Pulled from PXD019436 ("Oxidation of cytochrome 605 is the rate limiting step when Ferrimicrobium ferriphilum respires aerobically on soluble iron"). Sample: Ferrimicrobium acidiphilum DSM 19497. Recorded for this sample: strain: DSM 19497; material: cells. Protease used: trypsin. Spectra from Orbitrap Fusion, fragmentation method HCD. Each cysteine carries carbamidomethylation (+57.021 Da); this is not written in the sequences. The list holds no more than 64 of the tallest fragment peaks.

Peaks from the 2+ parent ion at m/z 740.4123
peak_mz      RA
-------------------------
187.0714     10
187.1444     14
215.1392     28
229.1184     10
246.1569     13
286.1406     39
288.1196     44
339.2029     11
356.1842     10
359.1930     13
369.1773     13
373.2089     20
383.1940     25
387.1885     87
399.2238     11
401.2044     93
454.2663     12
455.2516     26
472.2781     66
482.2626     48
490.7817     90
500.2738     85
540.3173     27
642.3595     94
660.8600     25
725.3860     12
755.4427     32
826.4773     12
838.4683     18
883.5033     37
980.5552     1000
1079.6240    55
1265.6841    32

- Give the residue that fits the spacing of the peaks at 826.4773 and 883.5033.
  The spacing of 57.0260 matches glycine (G), whose residue mass is 57.0215.

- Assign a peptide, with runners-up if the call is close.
  1. LTGEVPGALPIGEAR (0.99)

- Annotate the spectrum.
  187.0714 is internal GE | 187.1444 is a2 | 215.1392 is b2 | 229.1184 is internal EV | 246.1569 is y2 | 286.1406 is internal GEV | 288.1196 is internal TGE | 339.2029 is internal PGAL | 373.2089 is a4 | 383.1940 is b4-H2O | 387.1885 is internal TGEV | 401.2044 is b4 | 472.2781 is a5 | 482.2626 is b5-H2O | 490.7817 is y10^2 | 500.2738 is b5 | 540.3173 is y11^2 | 642.3595 is y6 | 725.3860 is b8 | 755.4427 is y7 | 826.4773 is y8 | 838.4683 is b9 | 883.5033 is y9 | 980.5552 is y10 | 1079.6240 is y11 | 1265.6841 is y13

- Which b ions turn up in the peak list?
  b2, b4, b5, b8 and b9.

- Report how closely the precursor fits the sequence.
  We calculate m/z 740.4119, so the error is +0.5 ppm.